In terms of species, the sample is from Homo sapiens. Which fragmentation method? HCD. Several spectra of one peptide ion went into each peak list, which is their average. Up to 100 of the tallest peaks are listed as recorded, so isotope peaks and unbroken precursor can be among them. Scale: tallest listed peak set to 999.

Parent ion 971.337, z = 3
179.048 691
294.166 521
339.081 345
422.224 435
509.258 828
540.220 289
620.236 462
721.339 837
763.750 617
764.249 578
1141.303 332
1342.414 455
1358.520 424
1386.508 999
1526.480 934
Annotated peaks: 179.048 [y1 +C[Carbamidomethyl]], 339.081 [y2 +C[Carbamidomethyl]], 1141.303 [y10], 1342.414 [y13 +GGS], 1526.480 [y15 +PS], 763.750 [y15++], 294.166 [b2 +RH], 422.224 [b3 +Q], 509.258 [b4 +S], 721.339 [b6 +PD], 1386.508 [b11], 620.236 [b10-H2O++], 1358.520 [a11], 764.249 [y15++ isotope]
Top hit: RHQSPDC[Carbamidomethyl]C[Carbamidomethyl]ESEPSGGSGC[Carbamidomethyl]C[Carbamidomethyl]HSSGGC[Carbamidomethyl]C[Carbamidomethyl] (confidence 0.90)
Explained intensity: 97%
Bonds covered: 9 of 25
Order not shown by the fragments: R1-H2, P5-D6, C7-E11, P12-S13, G14-S16, G17-G24